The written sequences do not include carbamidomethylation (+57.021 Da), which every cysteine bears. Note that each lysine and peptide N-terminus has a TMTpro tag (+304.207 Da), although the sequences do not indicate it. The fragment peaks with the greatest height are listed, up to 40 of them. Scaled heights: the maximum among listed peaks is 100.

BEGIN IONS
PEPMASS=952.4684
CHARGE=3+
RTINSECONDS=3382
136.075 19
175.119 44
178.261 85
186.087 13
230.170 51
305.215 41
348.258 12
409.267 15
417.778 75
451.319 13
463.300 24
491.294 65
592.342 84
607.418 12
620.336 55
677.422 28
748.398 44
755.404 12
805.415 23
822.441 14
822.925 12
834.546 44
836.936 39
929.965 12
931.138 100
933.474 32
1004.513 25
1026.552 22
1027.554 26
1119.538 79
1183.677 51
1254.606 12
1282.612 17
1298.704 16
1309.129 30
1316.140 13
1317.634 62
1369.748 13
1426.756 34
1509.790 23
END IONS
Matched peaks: 136.075 is imm. Y | 175.119 is y1 | 186.087 is int. QG | 305.215 is whole tag | 409.267 is y4-NH3^2 | 417.778 is y4^2 | 463.300 is a1 | 491.294 is b1 | 592.342 is y7^2 | 607.418 is y2 | 620.336 is b2 | 748.398 is b3 | 805.415 is b4 | 834.546 is y4 | 931.138 is precursor-CH4SO^3 | 933.474 is b5 | 1004.513 is b6 | 1119.538 is b7 | 1183.677 is y7 | 1254.606 is a8 | 1282.612 is b8 | 1298.704 is y8 | 1369.748 is y9 | 1426.756 is y10 | 1509.790 is y11-CH4SO
Sequences that fit:
- WEQGQADYM(+15.99)GADSFDNIKR, 99%
Chemical formula: C112[13C]14H189N29[15N]4O40S
Calculated monoisotopic mass: 2854.3841 Da
Explained intensity: 69%
From protein: Glycogenin-1 (Gyg1, Q9R062)
Residues whose order the peaks leave open: S13-D15, N16-I17

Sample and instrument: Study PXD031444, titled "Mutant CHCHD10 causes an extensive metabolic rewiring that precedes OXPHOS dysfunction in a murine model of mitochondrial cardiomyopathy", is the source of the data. Origin (species): Mus musculus. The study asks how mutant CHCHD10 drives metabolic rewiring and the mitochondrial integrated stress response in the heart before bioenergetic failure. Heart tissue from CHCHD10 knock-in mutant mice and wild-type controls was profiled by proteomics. Experimental condition: material: heart. Digestion enzyme: trypsin. Run on Orbitrap Fusion Lumos, fragmented with HCD.